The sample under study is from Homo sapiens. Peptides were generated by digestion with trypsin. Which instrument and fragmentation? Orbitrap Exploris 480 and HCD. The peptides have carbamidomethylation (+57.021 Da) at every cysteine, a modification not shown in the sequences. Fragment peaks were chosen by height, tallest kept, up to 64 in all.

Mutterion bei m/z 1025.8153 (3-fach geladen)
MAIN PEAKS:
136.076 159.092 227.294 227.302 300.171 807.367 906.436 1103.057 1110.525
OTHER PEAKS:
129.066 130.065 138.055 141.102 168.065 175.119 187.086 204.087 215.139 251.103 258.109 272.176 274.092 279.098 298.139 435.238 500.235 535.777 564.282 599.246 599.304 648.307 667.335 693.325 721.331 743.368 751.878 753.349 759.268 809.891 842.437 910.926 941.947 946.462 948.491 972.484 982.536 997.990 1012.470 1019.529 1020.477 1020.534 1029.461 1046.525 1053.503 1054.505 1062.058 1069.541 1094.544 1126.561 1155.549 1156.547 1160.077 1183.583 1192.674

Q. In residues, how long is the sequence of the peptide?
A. 25 residues long.

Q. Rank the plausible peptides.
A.
* LWYTLDRAPEAWDYGQGFVNEEM(+15.99)IR (0.99)

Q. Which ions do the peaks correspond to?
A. 175.119 (y1), 435.238 (y3), 693.325 (y5), 807.367 (y6), 906.436 (y7), 1053.503 (y8), 1110.525 (y9), 648.307 (y11²⁺), 300.171 (b2), 564.282 (b4), 948.491 (b7), 1019.529 (b8), 751.878 (b12²⁺), 842.437 (y7-CH4SO), 1046.525 (y9-CH4SO), 721.331 (y12-NH3²⁺), 743.368 (b12-NH3²⁺), 910.926 (b15-NH3²⁺), 272.176 (a2), 298.139 (int(APE)), 599.246 (int(PEAWD)), 136.076 (imm Y), 159.092 (imm W), 1020.534 (b8+i), 1054.505 (y8+i)

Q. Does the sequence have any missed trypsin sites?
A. The missed-cleavage count is 1, with no cut after R7.

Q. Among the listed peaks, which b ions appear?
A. b2, b4, b7, b8 and b12.

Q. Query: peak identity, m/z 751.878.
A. Ion: b12²⁺. m/z: 751.878. Corresponds to the first 12 residues (LWYTLDRAPEAW), charge 2+.